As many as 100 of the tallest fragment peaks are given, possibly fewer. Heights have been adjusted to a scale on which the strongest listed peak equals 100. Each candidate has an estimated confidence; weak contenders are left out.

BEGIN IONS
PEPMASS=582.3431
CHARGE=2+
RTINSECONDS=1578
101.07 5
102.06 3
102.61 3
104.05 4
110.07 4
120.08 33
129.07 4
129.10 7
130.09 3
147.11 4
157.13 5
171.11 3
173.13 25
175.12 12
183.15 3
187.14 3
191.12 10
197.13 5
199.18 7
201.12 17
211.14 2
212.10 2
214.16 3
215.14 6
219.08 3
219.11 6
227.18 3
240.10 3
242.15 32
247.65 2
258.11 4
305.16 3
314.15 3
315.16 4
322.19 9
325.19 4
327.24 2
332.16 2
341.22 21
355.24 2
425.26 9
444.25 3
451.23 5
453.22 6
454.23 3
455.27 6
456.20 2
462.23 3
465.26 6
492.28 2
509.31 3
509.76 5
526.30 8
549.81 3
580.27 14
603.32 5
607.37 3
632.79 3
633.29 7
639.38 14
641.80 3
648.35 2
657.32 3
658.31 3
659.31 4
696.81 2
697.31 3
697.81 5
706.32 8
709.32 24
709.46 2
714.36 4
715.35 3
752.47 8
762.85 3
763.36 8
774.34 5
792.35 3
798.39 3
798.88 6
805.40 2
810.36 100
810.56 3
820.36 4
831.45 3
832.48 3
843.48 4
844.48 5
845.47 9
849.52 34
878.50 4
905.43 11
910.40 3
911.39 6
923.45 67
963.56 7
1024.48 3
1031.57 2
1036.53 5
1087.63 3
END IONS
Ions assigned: [(129.10, "y1-H2O"), (130.09, "y1-NH3"), (147.11, "y1"), (173.13, "a2"), (201.12, "b2"), (315.16, "b3"), (325.19, "LNP internal"), (341.22, "y3"), (425.26, "y8++"), (455.27, "y4"), (509.31, "PLLAN internal"), (526.30, "y5"), (639.38, "y6"), (752.47, "y7"), (849.52, "y8"), (963.56, "y9")]
Proposed peptide: SLNPLLANPPK
Chance of being right: 99%
Modified residues: none
Monoisotopic mass: 1162.6710 Da
Precursor mass error: +0.5 ppm
Bond coverage: 8 of 10
Protein's organism: Akkermansia muciniphila
Measured neutral mass: 1162.672 Da
Order taken from the database: S1-L2
Probably mixed in: GAILTEEEFR/2 at m/z 582.80, with b2 129.07, y1 175.12, b3 242.15, y2 322.19, b4 355.24, y3 451.23, y4 580.27, y5 709.32, y6 810.36, y7 923.45, y8 1036.53

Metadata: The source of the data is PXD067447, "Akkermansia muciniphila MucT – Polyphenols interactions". The sample analysed here came from Akkermansia muciniphila ATCC BAA-835. The sample: strain: MucT (ATCC BAA-835); material: cells; medium: basal medium; treatment: vehicle control; time: 21 h. Protease for the digest: trypsin. Which instrument and fragmentation? Orbitrap Exploris 480 and HCD.